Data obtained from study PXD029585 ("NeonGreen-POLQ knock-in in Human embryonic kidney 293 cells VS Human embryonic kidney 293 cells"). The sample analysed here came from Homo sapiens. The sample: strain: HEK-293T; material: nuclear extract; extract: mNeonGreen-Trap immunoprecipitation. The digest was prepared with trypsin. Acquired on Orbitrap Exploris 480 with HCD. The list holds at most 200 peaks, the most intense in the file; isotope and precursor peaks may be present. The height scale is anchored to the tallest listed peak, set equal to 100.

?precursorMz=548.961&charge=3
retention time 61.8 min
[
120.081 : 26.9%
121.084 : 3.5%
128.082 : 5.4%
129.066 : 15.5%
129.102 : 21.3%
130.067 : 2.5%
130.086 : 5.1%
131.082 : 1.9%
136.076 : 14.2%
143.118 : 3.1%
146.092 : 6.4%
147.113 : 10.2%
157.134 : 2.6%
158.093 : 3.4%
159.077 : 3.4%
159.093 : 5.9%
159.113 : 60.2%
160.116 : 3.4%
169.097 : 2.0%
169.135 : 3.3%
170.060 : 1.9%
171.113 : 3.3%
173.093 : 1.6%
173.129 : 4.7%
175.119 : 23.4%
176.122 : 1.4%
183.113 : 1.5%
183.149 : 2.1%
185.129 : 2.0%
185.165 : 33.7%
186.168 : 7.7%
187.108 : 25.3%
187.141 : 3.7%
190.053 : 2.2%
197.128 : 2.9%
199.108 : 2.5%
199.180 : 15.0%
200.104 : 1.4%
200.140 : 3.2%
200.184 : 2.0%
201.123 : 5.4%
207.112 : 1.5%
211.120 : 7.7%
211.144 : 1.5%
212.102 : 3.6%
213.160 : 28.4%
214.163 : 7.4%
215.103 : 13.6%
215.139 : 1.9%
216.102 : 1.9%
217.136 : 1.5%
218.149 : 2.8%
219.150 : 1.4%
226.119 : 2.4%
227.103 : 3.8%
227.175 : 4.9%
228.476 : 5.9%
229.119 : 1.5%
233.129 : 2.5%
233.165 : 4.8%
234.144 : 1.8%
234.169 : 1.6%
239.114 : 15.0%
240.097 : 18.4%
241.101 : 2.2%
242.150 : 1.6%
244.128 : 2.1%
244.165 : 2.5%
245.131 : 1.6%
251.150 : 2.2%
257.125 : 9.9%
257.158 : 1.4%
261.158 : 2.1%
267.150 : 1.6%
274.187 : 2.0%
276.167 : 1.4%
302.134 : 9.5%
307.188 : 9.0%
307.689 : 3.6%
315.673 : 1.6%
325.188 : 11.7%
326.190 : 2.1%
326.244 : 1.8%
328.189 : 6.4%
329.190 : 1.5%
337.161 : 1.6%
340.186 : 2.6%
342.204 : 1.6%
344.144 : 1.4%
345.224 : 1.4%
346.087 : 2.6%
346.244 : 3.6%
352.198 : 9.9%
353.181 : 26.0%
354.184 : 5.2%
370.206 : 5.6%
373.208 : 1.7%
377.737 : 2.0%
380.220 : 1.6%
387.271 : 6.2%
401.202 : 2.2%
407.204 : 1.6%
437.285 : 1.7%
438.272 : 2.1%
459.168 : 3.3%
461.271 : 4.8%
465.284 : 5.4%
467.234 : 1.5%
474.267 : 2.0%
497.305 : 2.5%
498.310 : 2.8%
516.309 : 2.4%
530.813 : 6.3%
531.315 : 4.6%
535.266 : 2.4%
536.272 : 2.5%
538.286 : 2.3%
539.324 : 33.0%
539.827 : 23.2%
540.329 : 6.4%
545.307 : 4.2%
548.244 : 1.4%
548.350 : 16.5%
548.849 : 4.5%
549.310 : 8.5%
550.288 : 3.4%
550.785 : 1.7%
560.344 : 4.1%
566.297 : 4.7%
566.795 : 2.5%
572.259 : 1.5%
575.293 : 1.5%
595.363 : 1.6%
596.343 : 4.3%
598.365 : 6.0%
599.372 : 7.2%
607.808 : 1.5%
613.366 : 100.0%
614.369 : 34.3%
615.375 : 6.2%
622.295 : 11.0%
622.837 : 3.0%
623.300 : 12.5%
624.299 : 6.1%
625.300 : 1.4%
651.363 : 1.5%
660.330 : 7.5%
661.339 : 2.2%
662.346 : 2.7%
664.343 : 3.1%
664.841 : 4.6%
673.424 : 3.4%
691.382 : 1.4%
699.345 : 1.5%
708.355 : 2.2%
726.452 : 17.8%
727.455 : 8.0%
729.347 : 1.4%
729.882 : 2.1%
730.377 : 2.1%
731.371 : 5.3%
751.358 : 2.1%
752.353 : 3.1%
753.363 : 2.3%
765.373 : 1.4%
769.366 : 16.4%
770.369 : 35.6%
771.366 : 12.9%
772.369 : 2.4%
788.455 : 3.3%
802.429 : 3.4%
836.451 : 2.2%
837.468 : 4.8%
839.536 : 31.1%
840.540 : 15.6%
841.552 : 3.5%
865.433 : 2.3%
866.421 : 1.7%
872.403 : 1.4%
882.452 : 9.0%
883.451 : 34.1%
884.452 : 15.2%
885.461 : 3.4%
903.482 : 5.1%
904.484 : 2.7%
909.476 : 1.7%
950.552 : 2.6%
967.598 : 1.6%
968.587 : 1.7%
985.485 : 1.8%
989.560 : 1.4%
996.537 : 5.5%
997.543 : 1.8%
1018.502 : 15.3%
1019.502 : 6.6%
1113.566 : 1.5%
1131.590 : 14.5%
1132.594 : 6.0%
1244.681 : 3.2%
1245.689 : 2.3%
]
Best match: SVDVILDDDLVDKAK (99%)
Mods: none | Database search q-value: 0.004 | Protein match: DNA replication licensing factor MCM3 (MCM3, P25205) | Residues the ladder does not order: S1-V2
Identified fragments: y1+ = 147.113, y2+ = 218.149, y3+ = 346.244, y4+ = 461.271, y5+ = 560.344, y6+ = 673.424, y7+ = 788.455, y8+ = 903.482, y9+ = 1018.502, y10+ = 1131.590, y10++ = 566.297, y11+ = 1244.681, y11++ = 622.837, y13++ = 729.882, b2+ = 187.108, b3+ = 302.134, b4+ = 401.202, y1-H2O+ = 129.102, y1-NH3+ = 130.086, y2-H2O+ = 200.140, y2-NH3+ = 201.123, b2-H2O+ = 169.097, a2+ = 159.113, a4+ = 373.208, a2+ iso1 = 160.116, y10++ iso1 = 566.795, y8+ iso1 = 904.484, y9+ iso1 = 1019.502, y10+ iso1 = 1132.594, y11+ iso1 = 1245.689